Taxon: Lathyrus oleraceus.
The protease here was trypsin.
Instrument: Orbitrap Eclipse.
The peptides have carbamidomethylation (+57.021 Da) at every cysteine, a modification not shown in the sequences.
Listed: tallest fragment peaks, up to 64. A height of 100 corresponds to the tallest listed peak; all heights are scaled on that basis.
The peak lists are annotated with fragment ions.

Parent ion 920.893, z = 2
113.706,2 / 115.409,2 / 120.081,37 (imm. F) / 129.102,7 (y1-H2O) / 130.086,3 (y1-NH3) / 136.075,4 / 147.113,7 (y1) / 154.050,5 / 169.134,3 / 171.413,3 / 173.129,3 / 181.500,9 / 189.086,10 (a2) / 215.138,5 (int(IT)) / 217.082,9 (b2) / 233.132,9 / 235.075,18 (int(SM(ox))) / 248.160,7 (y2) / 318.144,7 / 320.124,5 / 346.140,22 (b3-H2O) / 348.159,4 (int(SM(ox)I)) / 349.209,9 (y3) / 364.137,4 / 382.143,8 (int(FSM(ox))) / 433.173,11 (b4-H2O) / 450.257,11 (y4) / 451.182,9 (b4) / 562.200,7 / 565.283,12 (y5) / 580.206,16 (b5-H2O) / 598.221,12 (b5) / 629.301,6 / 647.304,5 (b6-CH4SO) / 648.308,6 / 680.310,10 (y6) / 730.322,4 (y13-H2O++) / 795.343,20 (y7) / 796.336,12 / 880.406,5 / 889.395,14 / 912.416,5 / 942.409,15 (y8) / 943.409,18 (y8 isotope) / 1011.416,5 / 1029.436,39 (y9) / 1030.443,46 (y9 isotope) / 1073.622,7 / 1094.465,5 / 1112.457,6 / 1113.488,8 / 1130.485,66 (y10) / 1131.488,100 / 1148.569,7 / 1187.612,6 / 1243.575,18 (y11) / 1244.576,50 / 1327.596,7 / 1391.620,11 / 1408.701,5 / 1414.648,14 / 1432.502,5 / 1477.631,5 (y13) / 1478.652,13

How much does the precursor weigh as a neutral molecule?
That works out to 1839.771 Da: (m/z − 1.00728) × 2.

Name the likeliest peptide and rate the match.
DTFSM(ox)ITSFDDDTTTK
Certainty: 99%
Not ruled out: none

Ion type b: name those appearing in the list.
b2, b4 and b5.

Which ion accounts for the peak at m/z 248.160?
Peak at m/z 248.160, assigned y2: the last 2 residues (TK), charge 1+.

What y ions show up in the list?
y1, y2, y3, y4, y5, y6, y7, y8, y9, y10, y11 and y13.